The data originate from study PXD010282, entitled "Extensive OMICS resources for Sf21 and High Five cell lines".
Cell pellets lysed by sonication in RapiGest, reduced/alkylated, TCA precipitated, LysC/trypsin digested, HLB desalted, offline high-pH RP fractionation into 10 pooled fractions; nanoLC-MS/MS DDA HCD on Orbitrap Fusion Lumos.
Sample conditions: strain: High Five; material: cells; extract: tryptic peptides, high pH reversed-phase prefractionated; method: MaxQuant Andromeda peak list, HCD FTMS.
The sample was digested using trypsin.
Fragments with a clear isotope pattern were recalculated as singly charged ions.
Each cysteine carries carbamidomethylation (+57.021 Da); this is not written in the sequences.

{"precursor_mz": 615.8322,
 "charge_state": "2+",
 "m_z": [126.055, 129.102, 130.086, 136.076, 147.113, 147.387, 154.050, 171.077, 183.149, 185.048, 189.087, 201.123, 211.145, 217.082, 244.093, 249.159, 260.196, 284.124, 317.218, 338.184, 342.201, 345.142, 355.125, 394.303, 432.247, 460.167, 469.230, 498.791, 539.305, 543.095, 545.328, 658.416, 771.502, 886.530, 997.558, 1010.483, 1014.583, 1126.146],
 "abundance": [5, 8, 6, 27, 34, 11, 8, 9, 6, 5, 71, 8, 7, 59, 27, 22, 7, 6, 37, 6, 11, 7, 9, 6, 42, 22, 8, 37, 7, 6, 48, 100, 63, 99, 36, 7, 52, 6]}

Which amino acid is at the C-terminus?
Lysine [K].

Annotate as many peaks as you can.
y1-H2O 129.102, y1-NH3 130.086, y1 147.113, a2 189.087, b2 217.082, internal QD 244.093, y2 260.196, y3 317.218, internal DIL 342.201, b3 345.142, y4 432.247, b4 460.167, y9-H2O²⁺ 498.791, y5 545.328, y6 658.416, y7 771.502, y8 886.530, y9-NH3 997.558, y9 1014.583

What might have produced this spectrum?
SEQDILIDGIK (0.99)

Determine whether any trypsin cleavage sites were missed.
It has none.

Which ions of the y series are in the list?
y1, y2, y3, y4, y5, y6, y7, y8 and y9.